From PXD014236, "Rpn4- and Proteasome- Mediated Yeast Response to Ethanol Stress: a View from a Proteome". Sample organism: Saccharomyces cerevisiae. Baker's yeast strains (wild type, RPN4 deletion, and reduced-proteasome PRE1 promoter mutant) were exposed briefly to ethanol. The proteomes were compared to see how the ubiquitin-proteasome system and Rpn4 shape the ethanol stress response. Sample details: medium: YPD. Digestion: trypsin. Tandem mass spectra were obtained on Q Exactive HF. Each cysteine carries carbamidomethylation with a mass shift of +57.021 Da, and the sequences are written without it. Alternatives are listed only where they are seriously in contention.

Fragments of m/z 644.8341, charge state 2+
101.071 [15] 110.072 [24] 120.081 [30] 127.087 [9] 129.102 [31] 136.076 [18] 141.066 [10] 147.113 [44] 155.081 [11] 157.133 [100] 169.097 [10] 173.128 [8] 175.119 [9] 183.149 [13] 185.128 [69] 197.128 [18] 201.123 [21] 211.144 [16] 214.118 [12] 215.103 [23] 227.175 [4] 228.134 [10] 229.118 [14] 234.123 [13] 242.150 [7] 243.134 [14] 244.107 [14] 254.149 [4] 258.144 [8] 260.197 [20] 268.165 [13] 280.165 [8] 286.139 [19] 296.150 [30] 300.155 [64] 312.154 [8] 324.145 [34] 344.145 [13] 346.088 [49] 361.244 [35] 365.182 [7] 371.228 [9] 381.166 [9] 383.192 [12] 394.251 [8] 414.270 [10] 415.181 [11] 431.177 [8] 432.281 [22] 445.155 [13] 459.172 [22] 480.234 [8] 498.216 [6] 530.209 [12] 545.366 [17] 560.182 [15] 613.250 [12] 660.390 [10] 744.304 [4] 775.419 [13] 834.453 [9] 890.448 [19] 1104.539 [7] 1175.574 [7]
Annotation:
147.113: y1 +K
260.197: y2 +I
361.244: y3 +T
432.281: y4 +A
545.366: y5 +L
660.390: y6 +D
775.419: y7 +D
890.448: y8 +D
1104.539: y10 +DV
1175.574: y11 +A
185.128: b2 +IA
300.155: b3 +D
744.304: b7
129.102: y1-H2O
414.270: y4-H2O
157.133: a2
286.139: internal ADV
344.145: internal DDL
346.088: internal DDD
415.181: internal DDLA
445.155: internal DVDD
459.172: internal DDDL
Proposed peptide: IADVDDDLATIK
Posterior probability: 99%
Modifications: none; Molecular formula: C55H93N13O22; Precursor error: -1.7 ppm; Share of listed intensity explained: 53%; Backbone bonds with an ion: 11 of 11; Taxon: Saccharomyces cerevisiae; Observed mass: 1287.654 Da; Residues whose order the peaks leave open: none